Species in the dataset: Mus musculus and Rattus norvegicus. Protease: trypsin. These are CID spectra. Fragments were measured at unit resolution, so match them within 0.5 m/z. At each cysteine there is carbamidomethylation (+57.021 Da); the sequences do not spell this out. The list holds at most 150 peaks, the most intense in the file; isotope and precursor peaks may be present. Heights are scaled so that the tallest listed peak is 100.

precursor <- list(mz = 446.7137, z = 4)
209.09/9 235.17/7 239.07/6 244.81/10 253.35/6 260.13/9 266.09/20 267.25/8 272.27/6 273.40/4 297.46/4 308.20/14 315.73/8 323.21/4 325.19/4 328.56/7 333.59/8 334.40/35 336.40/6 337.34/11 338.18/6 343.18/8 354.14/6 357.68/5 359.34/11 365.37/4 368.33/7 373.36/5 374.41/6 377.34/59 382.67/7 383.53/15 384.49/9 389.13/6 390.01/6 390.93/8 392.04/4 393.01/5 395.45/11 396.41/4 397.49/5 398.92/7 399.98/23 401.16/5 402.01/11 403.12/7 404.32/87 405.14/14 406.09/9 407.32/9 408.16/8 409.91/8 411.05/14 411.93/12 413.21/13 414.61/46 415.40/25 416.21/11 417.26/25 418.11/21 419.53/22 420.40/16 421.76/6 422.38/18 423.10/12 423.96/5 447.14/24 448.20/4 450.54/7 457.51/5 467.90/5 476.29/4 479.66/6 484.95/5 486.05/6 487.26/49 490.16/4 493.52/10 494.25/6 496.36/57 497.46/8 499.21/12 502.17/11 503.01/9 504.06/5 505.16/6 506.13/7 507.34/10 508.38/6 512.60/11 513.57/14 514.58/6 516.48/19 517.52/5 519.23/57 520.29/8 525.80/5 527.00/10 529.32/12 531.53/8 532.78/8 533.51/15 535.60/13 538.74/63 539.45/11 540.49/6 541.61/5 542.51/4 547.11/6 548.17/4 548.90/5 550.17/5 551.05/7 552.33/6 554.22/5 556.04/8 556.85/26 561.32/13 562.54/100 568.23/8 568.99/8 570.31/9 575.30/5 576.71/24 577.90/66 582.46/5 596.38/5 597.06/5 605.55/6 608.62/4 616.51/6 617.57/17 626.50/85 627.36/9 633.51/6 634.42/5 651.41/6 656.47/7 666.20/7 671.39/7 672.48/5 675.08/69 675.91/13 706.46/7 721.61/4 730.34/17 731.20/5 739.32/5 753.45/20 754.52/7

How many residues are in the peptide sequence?
15 residues long.

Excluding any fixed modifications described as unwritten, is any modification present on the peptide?
The answer is no.

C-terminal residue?
R, that is, arginine.

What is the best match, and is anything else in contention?
VAHQPPYTHPHCSPR (0.99)

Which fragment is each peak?
y3 (359.34), y4 (519.23), y6 (753.45), y8^2+ (496.36), y9^2+ (577.90), y10^2+ (626.50), y11^2+ (675.08), y13^3+ (538.74), y14^3+ (562.54), b3 (308.20), b9^2+ (516.48), y6^2+ or b10^3+ (377.34), y4 iso1 (520.29), y6 iso1 (754.52)

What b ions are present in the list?
b3 and b9.

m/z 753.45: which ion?
The ion y6 gives the peak at m/z 753.45; it corresponds to the last 6 residues (PHCSPR), charge 1+.

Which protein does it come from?
Erbin (Erbin, Q80TH2, Mus musculus), residues 1288 to 1302; number of other genes with the same peptide: 2.

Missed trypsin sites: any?
No.